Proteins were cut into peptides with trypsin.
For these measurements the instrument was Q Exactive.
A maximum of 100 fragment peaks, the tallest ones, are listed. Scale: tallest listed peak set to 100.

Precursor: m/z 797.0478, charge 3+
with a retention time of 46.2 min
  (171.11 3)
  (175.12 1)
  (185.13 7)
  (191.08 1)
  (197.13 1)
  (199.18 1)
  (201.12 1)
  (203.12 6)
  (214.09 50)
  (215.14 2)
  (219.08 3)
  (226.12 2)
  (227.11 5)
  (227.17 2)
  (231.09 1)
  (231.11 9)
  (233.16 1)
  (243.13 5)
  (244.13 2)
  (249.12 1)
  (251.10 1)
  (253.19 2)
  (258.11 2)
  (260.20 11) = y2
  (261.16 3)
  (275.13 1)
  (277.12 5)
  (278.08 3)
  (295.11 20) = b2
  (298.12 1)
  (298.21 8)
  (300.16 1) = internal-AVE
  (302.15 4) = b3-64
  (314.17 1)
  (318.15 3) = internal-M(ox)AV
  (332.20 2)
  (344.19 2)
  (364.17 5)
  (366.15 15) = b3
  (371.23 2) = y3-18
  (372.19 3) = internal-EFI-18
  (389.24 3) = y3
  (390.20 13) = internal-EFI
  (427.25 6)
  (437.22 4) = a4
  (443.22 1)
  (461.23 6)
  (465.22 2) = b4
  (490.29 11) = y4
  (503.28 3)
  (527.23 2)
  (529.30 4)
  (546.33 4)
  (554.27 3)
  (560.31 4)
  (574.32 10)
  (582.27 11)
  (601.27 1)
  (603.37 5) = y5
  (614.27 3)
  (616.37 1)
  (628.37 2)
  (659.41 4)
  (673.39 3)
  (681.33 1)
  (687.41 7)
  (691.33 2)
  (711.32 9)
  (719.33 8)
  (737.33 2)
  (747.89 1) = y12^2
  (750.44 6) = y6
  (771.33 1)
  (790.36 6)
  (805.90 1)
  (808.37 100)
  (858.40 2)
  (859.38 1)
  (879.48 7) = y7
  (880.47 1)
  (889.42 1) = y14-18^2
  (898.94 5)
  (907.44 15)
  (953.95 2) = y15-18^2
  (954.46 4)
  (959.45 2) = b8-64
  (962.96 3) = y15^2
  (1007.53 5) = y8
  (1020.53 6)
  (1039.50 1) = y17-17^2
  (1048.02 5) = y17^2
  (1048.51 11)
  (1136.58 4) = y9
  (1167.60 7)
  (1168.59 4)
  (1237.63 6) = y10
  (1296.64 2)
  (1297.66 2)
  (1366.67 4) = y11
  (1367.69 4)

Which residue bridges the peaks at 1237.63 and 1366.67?
For a gap of 129.04, the match is glutamate (E), with residue mass 129.04.

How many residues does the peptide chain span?
Number of residues: 19.

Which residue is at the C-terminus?
K, that is, lysine.

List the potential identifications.
FM(ox)AVEWDKETEQEFITEIK
Estimated probability: 99%

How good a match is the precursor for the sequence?
The theoretical value, m/z 797.0471, yields a relative error of +0.9 ppm.